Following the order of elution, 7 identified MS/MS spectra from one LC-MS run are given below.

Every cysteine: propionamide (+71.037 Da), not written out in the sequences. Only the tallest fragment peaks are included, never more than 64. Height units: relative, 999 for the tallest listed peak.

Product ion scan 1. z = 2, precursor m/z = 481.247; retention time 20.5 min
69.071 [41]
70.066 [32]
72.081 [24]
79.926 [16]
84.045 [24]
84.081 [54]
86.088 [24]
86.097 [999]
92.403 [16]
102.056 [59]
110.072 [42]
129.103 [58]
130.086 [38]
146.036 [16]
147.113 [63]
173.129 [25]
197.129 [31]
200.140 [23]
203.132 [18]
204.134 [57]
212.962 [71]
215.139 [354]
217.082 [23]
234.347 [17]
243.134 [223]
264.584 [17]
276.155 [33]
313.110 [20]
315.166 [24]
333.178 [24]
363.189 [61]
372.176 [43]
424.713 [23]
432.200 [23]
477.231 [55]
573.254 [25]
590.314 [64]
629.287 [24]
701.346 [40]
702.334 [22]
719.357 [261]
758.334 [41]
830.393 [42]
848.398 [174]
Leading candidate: IEELNSEK
Assignment confidence: high, 99%
Assignments:
m/z 84.045: immonium E-H2O
m/z 84.081: immonium K-NH3
m/z 86.097: immonium L/I
m/z 102.056: immonium E
m/z 129.103: y1-H2O
m/z 130.086: y1-NH3
m/z 147.113: y1
m/z 215.139: a2
m/z 217.082: int SE
m/z 243.134: b2
m/z 276.155: y2
m/z 315.166: int LNS
m/z 363.189: y3
m/z 372.176: b3
m/z 477.231: y4
m/z 590.314: y5
m/z 701.346: y6-H2O
m/z 702.334: y6-NH3
m/z 719.357: y6
m/z 830.393: y7-H2O
m/z 848.398: y7

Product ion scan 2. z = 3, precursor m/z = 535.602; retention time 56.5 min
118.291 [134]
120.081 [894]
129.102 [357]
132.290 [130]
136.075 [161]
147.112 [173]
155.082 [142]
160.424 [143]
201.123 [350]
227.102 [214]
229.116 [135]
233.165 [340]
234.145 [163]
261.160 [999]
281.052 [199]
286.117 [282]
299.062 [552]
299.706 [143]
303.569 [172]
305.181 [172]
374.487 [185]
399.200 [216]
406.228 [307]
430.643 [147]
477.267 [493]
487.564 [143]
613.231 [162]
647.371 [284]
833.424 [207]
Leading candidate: NGNLPEFGEAVATASK
Assignment confidence: high, 99%
Assignments:
m/z 120.081: immonium F
m/z 129.102: y1-H2O
m/z 147.112: y1
m/z 234.145: y2
m/z 286.117: b3
m/z 305.181: y3
m/z 399.200: b4
m/z 406.228: y4
m/z 477.267: y5
m/z 647.371: y7

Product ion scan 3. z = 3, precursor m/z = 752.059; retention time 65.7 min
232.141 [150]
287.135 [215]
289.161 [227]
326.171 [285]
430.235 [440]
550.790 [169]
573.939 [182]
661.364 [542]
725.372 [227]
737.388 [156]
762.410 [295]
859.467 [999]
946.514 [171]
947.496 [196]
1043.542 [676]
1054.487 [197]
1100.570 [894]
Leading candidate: TGQPDLLGTGTLGPSPTGTGTLGR
Assignment confidence: fairly high, 90%
Assignments:
m/z 232.141: y2
m/z 287.135: b3
m/z 326.171: int PDL
m/z 430.235: y9²⁺
m/z 550.790: y12²⁺
m/z 661.364: y7
m/z 762.410: y8
m/z 859.467: y9
m/z 1043.542: y11
m/z 1100.570: y12

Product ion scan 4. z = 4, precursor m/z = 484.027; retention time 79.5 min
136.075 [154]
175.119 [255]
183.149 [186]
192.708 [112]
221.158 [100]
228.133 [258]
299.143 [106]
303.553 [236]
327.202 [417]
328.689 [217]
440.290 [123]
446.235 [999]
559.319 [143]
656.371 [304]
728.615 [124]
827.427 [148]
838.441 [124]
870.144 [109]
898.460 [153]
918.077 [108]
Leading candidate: INVLPLGSGAIAGNPLGVDR
Assignment confidence: fairly high, 90%
Assignments:
m/z 175.119: y1
m/z 228.133: b2
m/z 327.202: b3
m/z 328.689: y6²⁺
m/z 440.290: b4
m/z 446.235: y4
m/z 559.319: y5
m/z 656.371: y6
m/z 827.427: y8

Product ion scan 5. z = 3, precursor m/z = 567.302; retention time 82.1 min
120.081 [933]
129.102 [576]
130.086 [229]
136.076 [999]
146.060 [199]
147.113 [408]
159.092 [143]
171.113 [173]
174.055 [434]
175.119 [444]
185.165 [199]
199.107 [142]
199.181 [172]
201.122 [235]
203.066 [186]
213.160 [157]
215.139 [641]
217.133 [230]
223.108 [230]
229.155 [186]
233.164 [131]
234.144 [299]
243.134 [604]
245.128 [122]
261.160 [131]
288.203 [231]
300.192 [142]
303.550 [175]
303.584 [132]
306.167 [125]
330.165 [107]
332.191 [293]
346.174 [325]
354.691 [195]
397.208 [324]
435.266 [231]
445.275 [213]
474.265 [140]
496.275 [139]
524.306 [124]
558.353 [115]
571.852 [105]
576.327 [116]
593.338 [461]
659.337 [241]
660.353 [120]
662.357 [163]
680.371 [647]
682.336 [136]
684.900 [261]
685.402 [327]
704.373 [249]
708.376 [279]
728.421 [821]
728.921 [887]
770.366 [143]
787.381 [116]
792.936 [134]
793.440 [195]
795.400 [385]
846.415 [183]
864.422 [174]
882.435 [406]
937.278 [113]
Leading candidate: YSLVLELSDSGTFLR
Assignment confidence: high, 99%
Assignments:
m/z 120.081: immonium F
m/z 136.076: immonium Y
m/z 175.119: y1
m/z 223.108: a2
m/z 288.203: y2
m/z 300.192: int SLV
m/z 330.165: int ELS
m/z 346.174: b3-H2O
m/z 435.266: y3
m/z 593.338: y5
m/z 662.357: y6-H2O
m/z 680.371: y6
m/z 795.400: y7
m/z 864.422: y8-H2O
m/z 882.435: y8

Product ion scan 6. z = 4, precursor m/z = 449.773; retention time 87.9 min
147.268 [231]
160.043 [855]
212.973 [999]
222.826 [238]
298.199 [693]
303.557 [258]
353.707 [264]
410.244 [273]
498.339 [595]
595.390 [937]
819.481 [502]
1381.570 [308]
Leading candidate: IRDHLALPWVPPLLR
Assignment confidence: fairly high, 90%
Assignments:
m/z 298.199: y5²⁺
m/z 410.244: b7²⁺
m/z 498.339: y4
m/z 595.390: y5
m/z 819.481: b7

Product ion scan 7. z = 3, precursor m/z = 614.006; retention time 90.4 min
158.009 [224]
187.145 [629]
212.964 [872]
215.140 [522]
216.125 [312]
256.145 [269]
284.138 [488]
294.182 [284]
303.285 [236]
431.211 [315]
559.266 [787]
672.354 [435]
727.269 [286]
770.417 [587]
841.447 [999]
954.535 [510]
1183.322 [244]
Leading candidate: ITPWFQIIADTFLFK
Assignment confidence: fairly high, 90%
Assignments:
m/z 187.145: a2
m/z 215.140: b2
m/z 256.145: int PW-CO
m/z 284.138: int PW
m/z 294.182: y2
m/z 431.211: int PWF
m/z 559.266: int PWFQ
m/z 672.354: int PWFQI
m/z 770.417: y6
m/z 841.447: y7
m/z 954.535: y8

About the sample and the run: Source organism: Bos taurus. The sample: strain: German Holstein; material: kidney cortex and medulla; medium: total mixed ration, 15% crude protein. Proteins were proteolysed with trypsin. Measurements were performed with Q Exactive HF as the instrument.